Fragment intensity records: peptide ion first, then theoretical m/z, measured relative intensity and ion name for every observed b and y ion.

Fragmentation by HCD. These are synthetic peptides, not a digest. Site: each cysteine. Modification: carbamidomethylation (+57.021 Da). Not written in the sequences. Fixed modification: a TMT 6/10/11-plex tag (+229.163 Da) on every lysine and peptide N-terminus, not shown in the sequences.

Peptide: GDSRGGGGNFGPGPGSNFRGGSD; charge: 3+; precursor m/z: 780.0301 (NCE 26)
Ion at 402.219, int. 999 b2
Ion at 968.936, int. 375 y21++
Ion at 596.289, int. 312 b11++
Ion at 574.260, int. 250 y12++
Ion at 673.326, int. 250 b13++
Ion at 323.180, int. 125 b4++
Ion at 494.244, int. 125 b9++
Ion at 497.223, int. 125 y10++
Ion at 567.778, int. 125 b10++
Ion at 602.771, int. 125 y13++
Ion at 644.815, int. 125 b12++
Ion at 993.438, int. 125 y10
Ion at 750.363, int. 62 b15++
Ion at 759.395, int. 62 b6
Ion at 850.901, int. 62 b17++
Ion at 1147.513, int. 62 y12
Ion at 1191.570, int. 62 b11
Ion at 1204.534, int. 62 y13